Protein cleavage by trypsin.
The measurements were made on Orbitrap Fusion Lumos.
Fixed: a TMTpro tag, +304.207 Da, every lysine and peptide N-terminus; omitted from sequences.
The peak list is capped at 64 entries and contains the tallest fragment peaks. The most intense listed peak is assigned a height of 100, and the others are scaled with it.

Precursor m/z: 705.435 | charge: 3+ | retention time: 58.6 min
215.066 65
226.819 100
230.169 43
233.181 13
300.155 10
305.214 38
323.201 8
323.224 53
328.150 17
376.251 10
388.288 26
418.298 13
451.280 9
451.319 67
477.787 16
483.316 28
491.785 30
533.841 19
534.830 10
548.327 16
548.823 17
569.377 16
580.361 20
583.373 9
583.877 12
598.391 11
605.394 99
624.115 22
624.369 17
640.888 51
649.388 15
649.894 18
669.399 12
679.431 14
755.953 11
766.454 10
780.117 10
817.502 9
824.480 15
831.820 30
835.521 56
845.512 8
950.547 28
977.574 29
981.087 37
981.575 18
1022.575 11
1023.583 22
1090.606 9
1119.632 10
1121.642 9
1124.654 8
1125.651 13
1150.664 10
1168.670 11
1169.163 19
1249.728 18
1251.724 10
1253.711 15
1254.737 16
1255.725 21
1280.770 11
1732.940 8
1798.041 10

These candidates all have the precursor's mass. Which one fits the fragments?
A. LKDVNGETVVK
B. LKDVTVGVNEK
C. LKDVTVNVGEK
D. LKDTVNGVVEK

Candidate D, LKDTVNGVVEK. b and y ions with a match: 3 for A, 5 for B, 5 for C and 8 for D.

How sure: 0.99
Peak identities:
intact tag 305.214
b1+ 418.298
y1+ 451.319
b3++ 483.316
b4++ 533.841
y2+ 580.361
b5++ 583.373
b5++ iso1 583.877
y3+ 679.431
y5-H2O+ 817.502
y5+ 835.521